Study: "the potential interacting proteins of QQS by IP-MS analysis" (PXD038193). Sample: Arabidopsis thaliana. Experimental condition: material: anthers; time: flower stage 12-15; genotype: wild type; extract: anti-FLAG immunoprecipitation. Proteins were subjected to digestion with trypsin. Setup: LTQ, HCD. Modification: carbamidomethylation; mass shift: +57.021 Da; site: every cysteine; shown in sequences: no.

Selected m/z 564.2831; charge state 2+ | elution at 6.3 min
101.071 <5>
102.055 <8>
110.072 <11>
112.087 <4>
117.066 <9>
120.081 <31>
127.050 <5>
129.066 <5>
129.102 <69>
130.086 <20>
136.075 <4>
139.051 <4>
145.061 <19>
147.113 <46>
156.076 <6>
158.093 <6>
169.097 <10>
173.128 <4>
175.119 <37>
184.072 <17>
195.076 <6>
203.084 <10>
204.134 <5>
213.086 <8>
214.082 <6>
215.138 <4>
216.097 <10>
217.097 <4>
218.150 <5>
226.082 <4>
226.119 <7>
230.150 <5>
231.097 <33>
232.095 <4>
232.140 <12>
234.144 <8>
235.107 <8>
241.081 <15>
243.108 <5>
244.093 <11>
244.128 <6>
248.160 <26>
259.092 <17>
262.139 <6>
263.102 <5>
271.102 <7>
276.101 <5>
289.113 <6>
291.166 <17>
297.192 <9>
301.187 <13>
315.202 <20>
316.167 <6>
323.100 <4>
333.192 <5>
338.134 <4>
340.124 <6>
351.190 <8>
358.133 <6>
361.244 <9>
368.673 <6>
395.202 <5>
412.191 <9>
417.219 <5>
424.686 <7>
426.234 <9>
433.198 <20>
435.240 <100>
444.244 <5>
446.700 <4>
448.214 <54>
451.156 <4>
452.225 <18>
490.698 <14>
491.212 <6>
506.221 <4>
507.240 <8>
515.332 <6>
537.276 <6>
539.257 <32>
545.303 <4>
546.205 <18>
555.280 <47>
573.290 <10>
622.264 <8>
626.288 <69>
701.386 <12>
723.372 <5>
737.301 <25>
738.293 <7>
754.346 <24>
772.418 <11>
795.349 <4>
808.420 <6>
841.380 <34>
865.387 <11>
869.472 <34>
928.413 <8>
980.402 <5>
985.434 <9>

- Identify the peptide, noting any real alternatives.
  EEPAKEEPAK
Confidence: 0.99

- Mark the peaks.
  102.055 -> a1 | 129.102 -> y1-H2O | 130.086 -> y1-NH3 | 147.113 -> y1 | 218.150 -> y2 | 231.097 -> a2 | 241.081 -> b2-H2O | 259.092 -> b2 | 297.192 -> y3-H2O | 315.202 -> y3 | 338.134 -> b3-H2O | 426.234 -> y4-H2O | 435.240 -> y8++ | 444.244 -> y4 | 446.700 -> b8-H2O++ | 555.280 -> b5 | 573.290 -> y5 | 701.386 -> y6 | 772.418 -> y7 | 795.349 -> b7-H2O | 869.472 -> y8
Apparently also in the isolation window: GSGSSQSSGYGR/2 at m/z 565.25, with 145.061 -> b2 | 175.119 -> y1 | 232.140 -> y2 | 289.113 -> b4 | 395.202 -> y3 | 452.225 -> y4 | 539.257 -> y5 | 626.288 -> y6 | 754.346 -> y7 | 841.380 -> y8 | 928.413 -> y9 | 985.434 -> y10